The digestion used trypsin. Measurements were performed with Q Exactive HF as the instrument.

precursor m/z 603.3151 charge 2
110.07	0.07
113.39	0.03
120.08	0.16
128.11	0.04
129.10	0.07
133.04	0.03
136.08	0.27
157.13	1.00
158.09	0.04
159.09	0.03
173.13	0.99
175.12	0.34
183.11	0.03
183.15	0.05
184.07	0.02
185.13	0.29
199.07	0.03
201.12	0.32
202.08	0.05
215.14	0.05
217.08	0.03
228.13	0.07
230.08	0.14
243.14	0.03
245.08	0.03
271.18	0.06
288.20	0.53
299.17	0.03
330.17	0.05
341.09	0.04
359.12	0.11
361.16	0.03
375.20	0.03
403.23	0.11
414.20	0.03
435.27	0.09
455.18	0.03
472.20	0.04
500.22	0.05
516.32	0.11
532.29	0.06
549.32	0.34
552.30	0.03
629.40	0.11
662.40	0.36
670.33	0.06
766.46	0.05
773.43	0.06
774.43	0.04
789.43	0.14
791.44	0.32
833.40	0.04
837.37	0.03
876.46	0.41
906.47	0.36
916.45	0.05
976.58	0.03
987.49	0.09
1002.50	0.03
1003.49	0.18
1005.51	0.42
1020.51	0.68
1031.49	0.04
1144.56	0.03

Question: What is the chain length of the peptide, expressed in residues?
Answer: Number of residues: 10.

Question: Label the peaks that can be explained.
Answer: y1 +R = 175.12 | y2 +L = 288.20 | y3 +D = 403.23 | y4 +L = 516.32 | y5 +L = 629.40 | y6 +C(+57.02) = 789.43 | y7 +S = 876.46 | y8 +E = 1005.51 | b2 +SL = 201.12 | b3 +E = 330.17 | y1-NH3 = 158.09 | y2-NH3 = 271.18 | y8-H2O = 987.49 | b2-H2O = 183.11 | a2 = 173.13 | internal SC(+57.02)L = 361.16 | C(cam) immonium = 133.04

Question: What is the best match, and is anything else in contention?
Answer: SLESC(+57.02)LLDLR (firm, 99%)